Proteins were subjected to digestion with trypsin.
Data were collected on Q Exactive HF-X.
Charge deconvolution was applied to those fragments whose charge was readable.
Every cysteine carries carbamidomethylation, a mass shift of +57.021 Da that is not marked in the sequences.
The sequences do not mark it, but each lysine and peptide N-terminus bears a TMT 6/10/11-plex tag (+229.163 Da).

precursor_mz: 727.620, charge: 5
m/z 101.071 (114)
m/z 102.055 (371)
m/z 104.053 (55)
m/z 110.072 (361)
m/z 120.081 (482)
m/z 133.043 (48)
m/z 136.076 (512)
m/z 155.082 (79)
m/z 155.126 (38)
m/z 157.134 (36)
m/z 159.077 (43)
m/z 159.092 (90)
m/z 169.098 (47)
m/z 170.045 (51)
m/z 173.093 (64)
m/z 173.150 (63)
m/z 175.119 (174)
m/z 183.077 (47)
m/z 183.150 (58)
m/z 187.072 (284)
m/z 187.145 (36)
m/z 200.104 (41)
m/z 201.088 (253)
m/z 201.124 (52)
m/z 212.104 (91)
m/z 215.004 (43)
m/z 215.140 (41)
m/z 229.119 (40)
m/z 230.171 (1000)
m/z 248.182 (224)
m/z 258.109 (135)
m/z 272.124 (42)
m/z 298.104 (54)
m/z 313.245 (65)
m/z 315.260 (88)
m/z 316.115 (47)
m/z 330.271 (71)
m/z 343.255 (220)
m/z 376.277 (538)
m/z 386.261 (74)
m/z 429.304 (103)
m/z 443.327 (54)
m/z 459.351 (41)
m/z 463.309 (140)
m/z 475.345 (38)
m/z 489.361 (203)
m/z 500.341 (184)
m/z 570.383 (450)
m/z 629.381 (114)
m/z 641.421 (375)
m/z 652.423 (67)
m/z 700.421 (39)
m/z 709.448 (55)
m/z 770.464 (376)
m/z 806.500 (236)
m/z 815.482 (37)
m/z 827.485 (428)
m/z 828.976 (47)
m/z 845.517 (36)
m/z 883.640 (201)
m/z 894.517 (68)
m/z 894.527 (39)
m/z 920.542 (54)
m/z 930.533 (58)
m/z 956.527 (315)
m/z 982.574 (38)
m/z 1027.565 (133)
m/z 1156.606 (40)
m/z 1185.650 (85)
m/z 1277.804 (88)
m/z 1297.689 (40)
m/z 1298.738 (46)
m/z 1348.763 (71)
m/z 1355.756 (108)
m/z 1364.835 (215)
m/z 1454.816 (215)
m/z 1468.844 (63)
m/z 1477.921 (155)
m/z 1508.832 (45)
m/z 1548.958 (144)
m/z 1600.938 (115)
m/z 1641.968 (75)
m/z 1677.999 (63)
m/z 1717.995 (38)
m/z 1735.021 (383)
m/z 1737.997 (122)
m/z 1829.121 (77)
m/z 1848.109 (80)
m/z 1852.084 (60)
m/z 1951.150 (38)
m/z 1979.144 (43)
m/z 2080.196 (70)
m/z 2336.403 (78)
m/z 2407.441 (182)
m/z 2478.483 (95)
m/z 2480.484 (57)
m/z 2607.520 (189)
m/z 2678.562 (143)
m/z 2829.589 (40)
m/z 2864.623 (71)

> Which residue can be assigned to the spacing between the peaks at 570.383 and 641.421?
Difference 71.038, in line with alanine (A) (residue mass 71.037).

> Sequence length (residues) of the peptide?
It has 26 residues.

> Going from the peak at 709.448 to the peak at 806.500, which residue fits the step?
The peaks are 97.052 apart, matching proline (P) with residue mass 97.053.

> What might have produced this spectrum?
IVQAEGEAEAAKMLGEALSKNPGYIK
Confidence: 0.99
Alternative assignments: none close

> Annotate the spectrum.
y1: 376.277
y2: 489.361
y3: 652.423
y4: 709.448
y5: 806.500
y6: 920.542
y7: 1277.804
y8: 1364.835
y9: 1477.921
y10: 1548.958
y11: 1677.999
y12: 1735.021
y13: 1848.109
y14: 1979.144
y15: 2336.403
y16: 2407.441
y17: 2478.483
y18: 2607.520
y19: 2678.562
y21: 2864.623
b1: 343.255
b3: 570.383
b4: 641.421
b5: 770.464
b6: 827.485
b7: 956.527
b8: 1027.565
b9: 1156.606
y12-NH3: 1717.995
b20-H2O^2: 1348.763
b22-NH3^2: 1454.816
a1: 315.260
int(PG): 155.082
int(EG-CO): 159.077
int(AE-CO): 173.093
int(AE-H2O): 183.077
int(EG): 187.072
int(QA): 200.104
int(AE): 201.088
int(LS): 201.124
int(NP): 212.104
int(AEG): 258.109
int(AEA): 272.124
int(EGE-H2O): 298.104
int(EGE): 316.115
int(AK): 429.304
int(AAK): 500.341
int(EAAK): 629.381
imm. Q: 101.071
imm. E: 102.055
imm. M: 104.053
imm. Y: 136.076
tag ion: 230.171

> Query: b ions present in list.
b1, b3, b4, b5, b6, b7, b8 and b9.